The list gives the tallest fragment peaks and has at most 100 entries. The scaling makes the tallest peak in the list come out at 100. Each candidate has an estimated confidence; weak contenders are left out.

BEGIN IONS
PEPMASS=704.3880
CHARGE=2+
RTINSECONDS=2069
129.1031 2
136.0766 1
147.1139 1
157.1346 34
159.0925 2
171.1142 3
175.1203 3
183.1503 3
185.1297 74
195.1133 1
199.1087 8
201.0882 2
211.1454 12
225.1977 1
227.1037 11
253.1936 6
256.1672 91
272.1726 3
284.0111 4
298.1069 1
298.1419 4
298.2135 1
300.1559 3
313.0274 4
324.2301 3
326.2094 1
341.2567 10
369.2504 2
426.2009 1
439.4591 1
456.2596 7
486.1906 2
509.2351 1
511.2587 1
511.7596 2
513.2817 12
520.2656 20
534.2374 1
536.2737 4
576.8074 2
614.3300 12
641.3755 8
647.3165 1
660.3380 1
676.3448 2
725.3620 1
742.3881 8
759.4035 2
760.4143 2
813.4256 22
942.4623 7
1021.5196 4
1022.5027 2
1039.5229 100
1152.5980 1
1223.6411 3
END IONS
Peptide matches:
#1 ALALPEAQTGPSPR [very high]
Mods: none | Chemical formula: C61H102N18O20 | Theoretical neutral mass: 1406.7518 Da | Mass error: +6.9 ppm | Intensity explained: 89% | Backbone bonds with an ion: 11 of 13 | Source protein: Heat shock protein beta-9 (HSPB9, Q9BQS6) | Location: 133-146 | Taxon: Homo sapiens | Precursor neutral mass: 1406.761 Da
Interpreted peaks: 157.1346 = a2, 175.1203 = y1, 183.1503 = LP-CO internal, 185.1297 = b2, 199.1087 = PE-CO internal, 201.0882 = EA internal, 211.1454 = LP internal, 227.1037 = PE internal, 256.1672 = b3, 272.1726 = y2, 298.1419 = PEA internal, 298.2135 = LAL internal, 341.2567 = a4, 369.2504 = b4, 426.2009 = PEAQ internal, 456.2596 = y4, 511.2587 = y10-H2O++, 511.7596 = y10-H2O++ 13C, 513.2817 = y5, 520.2656 = y10++, 576.8074 = y11++, 614.3300 = y6, 725.3620 = y7-NH3, 742.3881 = y7, 813.4256 = y8, 942.4623 = y9, 1021.5196 = y10-H2O, 1022.5027 = y10-NH3, 1039.5229 = y10, 1152.5980 = y11, 1223.6411 = y12

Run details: Organism of origin: Homo sapiens. The experiment used HCD for fragmentation.